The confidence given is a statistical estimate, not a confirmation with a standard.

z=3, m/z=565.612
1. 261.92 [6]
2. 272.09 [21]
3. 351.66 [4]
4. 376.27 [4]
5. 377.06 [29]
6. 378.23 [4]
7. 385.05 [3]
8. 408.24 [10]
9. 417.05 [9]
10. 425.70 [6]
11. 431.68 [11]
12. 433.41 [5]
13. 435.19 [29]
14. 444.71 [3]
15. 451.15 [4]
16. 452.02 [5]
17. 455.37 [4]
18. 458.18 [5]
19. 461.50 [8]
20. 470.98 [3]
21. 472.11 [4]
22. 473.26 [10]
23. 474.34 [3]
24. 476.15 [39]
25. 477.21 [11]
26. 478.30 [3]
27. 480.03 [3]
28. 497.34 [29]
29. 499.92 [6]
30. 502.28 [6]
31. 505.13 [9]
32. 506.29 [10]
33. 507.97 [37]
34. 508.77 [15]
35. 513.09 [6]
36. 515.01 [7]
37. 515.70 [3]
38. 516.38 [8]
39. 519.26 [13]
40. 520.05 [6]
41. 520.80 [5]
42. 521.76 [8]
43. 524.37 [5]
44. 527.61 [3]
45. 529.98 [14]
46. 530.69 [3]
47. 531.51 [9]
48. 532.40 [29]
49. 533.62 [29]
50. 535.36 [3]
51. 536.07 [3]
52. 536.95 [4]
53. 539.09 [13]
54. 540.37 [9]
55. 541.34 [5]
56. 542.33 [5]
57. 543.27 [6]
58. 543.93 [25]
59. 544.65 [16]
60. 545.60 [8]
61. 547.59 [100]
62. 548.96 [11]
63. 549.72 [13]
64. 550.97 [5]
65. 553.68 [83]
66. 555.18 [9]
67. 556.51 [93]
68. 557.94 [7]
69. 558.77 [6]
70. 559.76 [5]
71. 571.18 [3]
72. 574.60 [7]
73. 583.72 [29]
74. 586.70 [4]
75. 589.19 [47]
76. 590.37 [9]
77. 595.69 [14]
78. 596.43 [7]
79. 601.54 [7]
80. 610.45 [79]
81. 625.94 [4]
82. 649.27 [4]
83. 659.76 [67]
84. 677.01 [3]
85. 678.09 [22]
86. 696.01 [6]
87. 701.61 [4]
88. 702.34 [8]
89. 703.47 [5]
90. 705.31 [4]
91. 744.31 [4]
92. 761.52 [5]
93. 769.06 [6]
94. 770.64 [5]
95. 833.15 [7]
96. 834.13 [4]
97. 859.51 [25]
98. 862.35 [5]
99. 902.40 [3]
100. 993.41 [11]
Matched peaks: -
Suggested sequence: unidentified

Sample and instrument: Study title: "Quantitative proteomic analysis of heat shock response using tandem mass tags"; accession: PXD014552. Source species: Saccharomyces cerevisiae. Sample details: run type: fraction series; method: TMT 2-plex, multinotch SPS-MS3, Orbitrap Fusion; fraction: fraction 9. Low-resolution MS/MS; allow 0.5 m/z on fragment masses.